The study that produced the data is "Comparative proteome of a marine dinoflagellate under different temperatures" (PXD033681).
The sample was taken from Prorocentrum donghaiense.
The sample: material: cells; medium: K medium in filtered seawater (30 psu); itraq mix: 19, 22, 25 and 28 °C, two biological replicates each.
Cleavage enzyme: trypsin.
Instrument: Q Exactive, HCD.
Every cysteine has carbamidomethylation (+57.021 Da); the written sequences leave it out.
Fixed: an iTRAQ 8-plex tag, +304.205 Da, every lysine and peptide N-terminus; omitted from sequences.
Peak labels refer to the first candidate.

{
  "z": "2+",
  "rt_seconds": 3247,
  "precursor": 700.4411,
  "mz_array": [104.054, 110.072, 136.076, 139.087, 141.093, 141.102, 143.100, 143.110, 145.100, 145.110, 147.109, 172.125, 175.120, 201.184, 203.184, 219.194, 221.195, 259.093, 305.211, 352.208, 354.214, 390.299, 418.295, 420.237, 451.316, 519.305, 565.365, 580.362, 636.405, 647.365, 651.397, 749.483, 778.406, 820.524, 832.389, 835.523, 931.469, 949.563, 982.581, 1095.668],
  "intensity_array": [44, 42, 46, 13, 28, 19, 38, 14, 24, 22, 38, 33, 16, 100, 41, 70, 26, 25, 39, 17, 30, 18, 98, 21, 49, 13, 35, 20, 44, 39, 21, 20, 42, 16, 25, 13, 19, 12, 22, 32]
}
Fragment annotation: 451.316: y(1) +K, 580.362: y(2) +E, 651.397: y(3) +A, 835.523: y(5) +AL, 982.581: y(6) +F, 418.295: b(1) +L, 565.365: b(2) +F, 636.405: b(3) +A, 749.483: b(4) +L, 820.524: b(5) +A, 949.563: b(6) +E, 390.299: a(1), 305.211: cleaved tag
Top candidate: LFALAEK
Probability: 0.50
Other contenders: LFAIAEK (0.50)
The sequence fits with Ile and with Leu.
Observed mass: 1398.868 Da